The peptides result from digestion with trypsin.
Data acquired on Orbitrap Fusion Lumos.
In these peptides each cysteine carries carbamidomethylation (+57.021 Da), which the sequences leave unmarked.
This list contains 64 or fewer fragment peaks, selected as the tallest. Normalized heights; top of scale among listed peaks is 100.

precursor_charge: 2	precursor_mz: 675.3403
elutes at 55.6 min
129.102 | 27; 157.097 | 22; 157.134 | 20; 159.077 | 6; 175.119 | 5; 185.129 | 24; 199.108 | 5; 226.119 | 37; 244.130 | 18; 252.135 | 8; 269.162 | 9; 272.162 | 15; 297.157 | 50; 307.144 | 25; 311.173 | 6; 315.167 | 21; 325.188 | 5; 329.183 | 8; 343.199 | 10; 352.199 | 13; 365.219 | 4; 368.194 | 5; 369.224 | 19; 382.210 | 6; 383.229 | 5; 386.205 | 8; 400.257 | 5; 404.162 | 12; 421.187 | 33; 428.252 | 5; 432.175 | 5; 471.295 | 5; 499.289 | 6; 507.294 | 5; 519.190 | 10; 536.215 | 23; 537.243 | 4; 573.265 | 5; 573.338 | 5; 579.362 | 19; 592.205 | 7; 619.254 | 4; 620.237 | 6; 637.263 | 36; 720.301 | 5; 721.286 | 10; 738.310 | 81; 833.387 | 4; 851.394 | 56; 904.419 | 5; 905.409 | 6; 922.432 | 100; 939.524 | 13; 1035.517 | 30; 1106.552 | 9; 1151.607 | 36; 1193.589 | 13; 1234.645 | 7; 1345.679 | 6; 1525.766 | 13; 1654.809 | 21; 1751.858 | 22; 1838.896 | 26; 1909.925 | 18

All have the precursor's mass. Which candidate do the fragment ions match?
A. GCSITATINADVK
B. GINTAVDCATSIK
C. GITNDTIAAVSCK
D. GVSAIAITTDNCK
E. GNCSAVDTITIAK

D, sequence GVSAIAITTDNCK. Matched fragment ions of the b and y series: 0 for A, 1 for B, 3 for C, 15 for D and 0 for E.

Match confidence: near certain
Peak labels: [(129.102, "a2"), (157.097, "b2"), (157.134, "int. AI-28"), (159.077, "int. SA"), (185.129, "int. AI"), (226.119, "b3-18"), (244.130, "b3"), (272.162, "int. SAI"), (297.157, "b4-18"), (307.144, "y2"), (315.167, "b4"), (343.199, "int. SAIA"), (400.257, "a5"), (404.162, "y3-17"), (421.187, "y3"), (428.252, "b5"), (432.175, "int. TTDN"), (471.295, "a6"), (499.289, "b6"), (519.190, "y4-17"), (536.215, "y4"), (619.254, "y5-18"), (620.237, "y5-17"), (637.263, "y5"), (720.301, "y6-18"), (721.286, "y6-17"), (738.310, "y6"), (833.387, "y7-18"), (851.394, "y7"), (904.419, "y8-18"), (905.409, "y8-17"), (922.432, "y8"), (1035.517, "y9"), (1106.552, "y10"), (1193.589, "y11")]